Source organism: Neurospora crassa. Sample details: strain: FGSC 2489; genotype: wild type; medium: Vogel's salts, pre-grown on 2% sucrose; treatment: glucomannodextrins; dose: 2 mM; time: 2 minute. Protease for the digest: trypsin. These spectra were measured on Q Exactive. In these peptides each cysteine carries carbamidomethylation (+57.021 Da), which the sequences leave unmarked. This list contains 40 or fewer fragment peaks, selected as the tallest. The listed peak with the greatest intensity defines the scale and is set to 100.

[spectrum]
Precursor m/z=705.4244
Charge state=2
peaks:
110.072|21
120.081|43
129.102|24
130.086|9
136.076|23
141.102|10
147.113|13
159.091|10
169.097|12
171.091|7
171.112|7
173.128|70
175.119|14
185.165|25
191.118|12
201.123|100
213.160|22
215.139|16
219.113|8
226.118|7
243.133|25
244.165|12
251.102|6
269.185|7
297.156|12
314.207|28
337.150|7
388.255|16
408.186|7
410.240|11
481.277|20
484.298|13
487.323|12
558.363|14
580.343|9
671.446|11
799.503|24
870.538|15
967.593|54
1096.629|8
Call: SIIEPAGALAVAGLK, secure
Elemental formula: C64H112N16O19
Calculated mass: 1408.8290 Da
Error: +3.7 ppm
Cleavages seen: 10 of 14
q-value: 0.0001
Protein match: Threonine dehydratase (NCU02450, V5IKK2)
Residues: 346-360
Protein's organism: Neurospora crassa
Precursor neutral mass: 1408.834 Da
Stretches of unproven order: S1-I2, G7-A8, A12-L14
Assigned peaks:
129.102 → y1-H2O
130.086 → y1-NH3
141.102 → int. PA-CO
147.113 → y1
169.097 → int. PA
171.112 → int. AV
173.128 → a2
201.123 → b2
215.139 → int. IE-CO
226.118 → int. PAG
243.133 → int. IE
297.156 → int. PAGA
314.207 → b3
388.255 → y4
410.240 → int. PAGAL
481.277 → int. PAGALA
484.298 → y11²⁺
487.323 → y5
558.363 → y6
671.446 → y7
799.503 → y9
870.538 → y10
967.593 → y11
1096.629 → y12